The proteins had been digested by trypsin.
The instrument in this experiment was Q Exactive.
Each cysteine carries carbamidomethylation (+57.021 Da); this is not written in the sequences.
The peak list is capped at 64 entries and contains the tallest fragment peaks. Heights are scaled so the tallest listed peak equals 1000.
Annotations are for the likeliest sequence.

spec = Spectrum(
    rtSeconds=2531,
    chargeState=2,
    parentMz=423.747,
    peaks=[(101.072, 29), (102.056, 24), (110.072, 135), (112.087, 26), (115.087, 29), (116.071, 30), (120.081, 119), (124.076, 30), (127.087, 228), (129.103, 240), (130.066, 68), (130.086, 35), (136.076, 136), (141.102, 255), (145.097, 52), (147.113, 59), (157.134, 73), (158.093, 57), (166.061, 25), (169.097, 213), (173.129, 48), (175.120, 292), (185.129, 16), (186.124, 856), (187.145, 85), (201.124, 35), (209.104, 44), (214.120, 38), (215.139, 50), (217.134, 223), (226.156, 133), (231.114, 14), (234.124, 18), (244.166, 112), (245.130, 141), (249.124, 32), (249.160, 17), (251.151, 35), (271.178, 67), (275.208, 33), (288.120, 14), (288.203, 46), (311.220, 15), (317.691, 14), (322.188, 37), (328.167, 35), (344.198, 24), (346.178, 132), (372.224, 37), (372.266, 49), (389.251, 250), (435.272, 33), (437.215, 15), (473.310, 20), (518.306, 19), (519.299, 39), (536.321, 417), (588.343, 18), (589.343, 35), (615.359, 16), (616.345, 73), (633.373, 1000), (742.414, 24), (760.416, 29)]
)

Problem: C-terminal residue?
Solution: Arginine (R)

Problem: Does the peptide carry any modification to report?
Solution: None to report.

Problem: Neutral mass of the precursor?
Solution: Result 845.479 Da; calc: (m/z − 1.00728) × 2.

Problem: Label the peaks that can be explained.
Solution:
175.120 y1 +R
288.203 y2 +L
389.251 y3 +T
536.321 y4 +F
633.373 y5 +P
214.120 b2 +NV
158.093 y1-17
271.178 y2-17
372.224 y3-17
518.306 y4-18
519.299 y4-17
615.359 y5-18
616.345 y5-17
186.124 a2
187.145 int TL-28
215.139 int TL
217.134 int PF-28
231.114 int FT-18
245.130 int PF
249.124 int FT
328.167 int PFT-18
344.198 int VPF
346.178 int PFT
112.087 imm. R-17
120.081 imm. F

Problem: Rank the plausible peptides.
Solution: NVPFTLR 0.99